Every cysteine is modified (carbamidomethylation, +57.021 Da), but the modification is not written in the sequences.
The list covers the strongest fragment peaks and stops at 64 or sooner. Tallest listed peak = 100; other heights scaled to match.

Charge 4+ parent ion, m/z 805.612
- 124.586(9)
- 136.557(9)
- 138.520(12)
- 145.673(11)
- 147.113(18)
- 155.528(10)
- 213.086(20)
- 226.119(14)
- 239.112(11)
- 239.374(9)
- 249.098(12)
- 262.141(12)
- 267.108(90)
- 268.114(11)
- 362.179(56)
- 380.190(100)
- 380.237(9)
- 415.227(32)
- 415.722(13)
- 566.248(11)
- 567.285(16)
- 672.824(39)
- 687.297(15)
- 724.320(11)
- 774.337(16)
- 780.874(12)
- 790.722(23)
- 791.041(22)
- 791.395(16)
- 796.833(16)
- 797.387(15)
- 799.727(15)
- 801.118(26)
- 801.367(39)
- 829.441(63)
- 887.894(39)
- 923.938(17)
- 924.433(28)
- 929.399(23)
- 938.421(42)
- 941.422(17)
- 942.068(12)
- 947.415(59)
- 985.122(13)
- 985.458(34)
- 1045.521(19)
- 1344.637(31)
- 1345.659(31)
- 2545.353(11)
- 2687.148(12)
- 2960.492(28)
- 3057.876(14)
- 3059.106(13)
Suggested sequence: HEIPQEENDSGHSSINTPDSSEPDKQVDK
ID confidence: 90%
Other possibilities: nothing close
Modifications: none
Elemental formula: C131H203N39O56
Calculated mass: 3218.4236 Da
Intensity explained: 69%
Cleavages seen: 10 of 28
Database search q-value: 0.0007
Protein: Clustered mitochondria protein homolog (clu-1, P34466)
Position in protein: 20-48
Observed mass: 3218.419 Da
Residues whose order the peaks leave open: H1-E2, P4-H12, I15-N16, P18-S20, S21-E22, P23-V27
Peak assignments:
m/z 380.190: b3
m/z 267.108: b2
m/z 829.441: y7
m/z 947.415: y26³⁺
m/z 362.179: b3-H2O
m/z 938.421: b17²⁺
m/z 887.894: b16²⁺
m/z 672.824: y12²⁺
m/z 801.367: precursor-NH3⁴⁺
m/z 985.458: y27³⁺ 13C
m/z 415.227: y7²⁺
m/z 1344.637: y12
m/z 924.433: y17²⁺ 13C
m/z 801.118: precursor-H2O⁴⁺
m/z 929.399: b17-H2O²⁺
m/z 213.086: int(PD)
m/z 1045.521: y9
m/z 147.113: y1
m/z 923.938: y17²⁺
m/z 774.337: b14²⁺
m/z 687.297: b12²⁺
m/z 226.119: int(PQ)
m/z 985.122: y27³⁺
m/z 249.098: b2-H2O
m/z 262.141: y2
m/z 239.112: a2

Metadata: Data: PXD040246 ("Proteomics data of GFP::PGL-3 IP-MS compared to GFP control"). Taxon: Caenorhabditis elegans. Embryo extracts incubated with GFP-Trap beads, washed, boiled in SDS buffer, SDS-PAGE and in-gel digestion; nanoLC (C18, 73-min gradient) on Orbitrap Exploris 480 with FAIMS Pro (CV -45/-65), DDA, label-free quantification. Conditions of this sample: material: embryos; treatment: heat stress (26 °C); extract: GFP-Trap immunoprecipitation. The sample was digested using trypsin. Precursors were fragmented using HCD; instrument: Orbitrap Exploris 480.